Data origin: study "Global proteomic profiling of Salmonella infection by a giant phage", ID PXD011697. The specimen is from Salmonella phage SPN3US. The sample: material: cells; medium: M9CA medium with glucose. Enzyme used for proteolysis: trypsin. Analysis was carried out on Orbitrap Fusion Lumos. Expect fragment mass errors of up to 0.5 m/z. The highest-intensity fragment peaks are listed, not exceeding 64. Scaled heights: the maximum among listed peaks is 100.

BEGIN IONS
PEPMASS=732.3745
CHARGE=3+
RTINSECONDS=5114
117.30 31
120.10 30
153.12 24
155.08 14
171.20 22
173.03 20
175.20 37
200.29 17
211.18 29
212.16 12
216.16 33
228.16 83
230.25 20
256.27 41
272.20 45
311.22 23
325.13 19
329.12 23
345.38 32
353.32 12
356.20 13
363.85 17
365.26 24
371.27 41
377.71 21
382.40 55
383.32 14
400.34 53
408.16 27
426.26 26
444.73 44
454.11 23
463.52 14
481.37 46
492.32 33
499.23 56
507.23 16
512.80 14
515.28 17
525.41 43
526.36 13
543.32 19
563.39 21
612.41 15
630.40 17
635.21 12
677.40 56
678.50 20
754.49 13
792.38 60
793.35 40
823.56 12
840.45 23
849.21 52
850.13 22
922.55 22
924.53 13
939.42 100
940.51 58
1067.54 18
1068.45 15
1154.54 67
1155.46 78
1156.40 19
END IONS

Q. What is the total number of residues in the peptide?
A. 21 residues.

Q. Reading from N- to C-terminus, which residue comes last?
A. Residue: arginine (R).

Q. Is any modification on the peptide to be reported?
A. No.

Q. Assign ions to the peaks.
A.
| m/z | ion |
|---|---|
| 175.20 | y1 |
| 345.38 | y3 |
| 492.32 | y4 |
| 563.39 | y5 |
| 677.40 | y6 |
| 792.38 | y7 |
| 939.42 | y8 |
| 1067.54 | y9 |
| 1154.54 | y10 |
| 849.21 | y16++ |
| 228.16 | b2 |
| 329.12 | b3 |
| 400.34 | b4 |
| 499.23 | b5 |
| 754.49 | b8 |
| 922.55 | y8-NH3 |
| 211.18 | b2-NH3 |
| 311.22 | b3-H2O |
| 481.37 | b5-H2O |
| 823.56 | b9-H2O |
| 924.53 | b10-H2O |
| 200.29 | a2 |
| 120.10 | imm(F) |
| 678.50 | y6 isotope |
| 793.35 | y7 isotope |
| 940.51 | y8 isotope |

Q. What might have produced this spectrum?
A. VQTAVPGTSTVSQFDNAFGIR (secure)

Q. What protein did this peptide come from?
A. Uncharacterized protein (SPN3US_0022, G5DEB5), residues 34 to 54.

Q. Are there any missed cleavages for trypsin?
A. It has none.

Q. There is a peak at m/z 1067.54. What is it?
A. m/z 1067.54 is identified as y9, representing the last 9 residues (QFDNAFGIR), charge 1+.